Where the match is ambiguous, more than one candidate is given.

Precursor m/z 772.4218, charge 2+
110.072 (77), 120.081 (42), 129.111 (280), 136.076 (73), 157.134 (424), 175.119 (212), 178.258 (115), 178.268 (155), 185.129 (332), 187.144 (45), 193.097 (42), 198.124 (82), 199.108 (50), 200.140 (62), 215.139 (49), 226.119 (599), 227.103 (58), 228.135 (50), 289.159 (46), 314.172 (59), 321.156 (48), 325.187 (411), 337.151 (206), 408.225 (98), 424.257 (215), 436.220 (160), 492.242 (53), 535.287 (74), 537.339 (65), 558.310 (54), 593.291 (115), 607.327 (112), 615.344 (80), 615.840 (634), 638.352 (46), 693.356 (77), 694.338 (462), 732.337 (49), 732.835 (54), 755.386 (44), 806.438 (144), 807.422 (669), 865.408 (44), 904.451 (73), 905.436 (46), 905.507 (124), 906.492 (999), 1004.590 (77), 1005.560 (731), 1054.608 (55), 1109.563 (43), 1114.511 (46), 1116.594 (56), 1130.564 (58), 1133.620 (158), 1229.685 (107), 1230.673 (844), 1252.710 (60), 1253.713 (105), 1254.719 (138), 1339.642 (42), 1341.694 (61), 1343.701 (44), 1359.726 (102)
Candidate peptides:
1) AIEPQVVITTTTN[+0.9840]R [0.85]
2) none of these [0.15]
Monoisotopic mass: 1542.8253 Da | Precursor mass error: +2.4 ppm | Bonds covered: 10 of 13 | From protein: Exopolysaccharide export protein (pssN, Q2K587) | Protein positions: 167-180 | Species: Rhizobium etli | Measured neutral mass: 1542.829 Da | Residues the ladder does not order: A1-I2, T11-N13
Peak labels:
a2: 157.134
y1: 175.119
b2: 185.129
int IT-28: 187.144
int PQ-28: 198.124
int EP-28: 199.108
int QV-28: 200.140
int IT: 215.139
int PQ: 226.119
int EP: 227.103
int QV: 228.135
b3: 314.172
int PQV: 325.187
int PQVV: 424.257
y4: 492.242
int PQVVI: 537.339
y10-18^2: 558.310
y5: 593.291
y11-17^2: 607.327
y11^2: 615.840
b6: 638.352
y6: 694.338
y7: 807.422
y8: 906.492
y9: 1005.560
y10-17: 1116.594
y10: 1133.620
y11: 1230.673
y12-18: 1341.694
y12: 1359.726

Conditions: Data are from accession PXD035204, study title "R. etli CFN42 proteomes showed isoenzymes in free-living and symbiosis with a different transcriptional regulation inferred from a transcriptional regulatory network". Organism(s): Rhizobium etli CFN 42. Experimental condition: strain: CFN42; material: free-living cells; setting: free-living culture; time: 6 h growth; medium: minimal medium with ammonium chloride and succinate. Digest: trypsin. Spectra were recorded on LTQ using HCD fragmentation.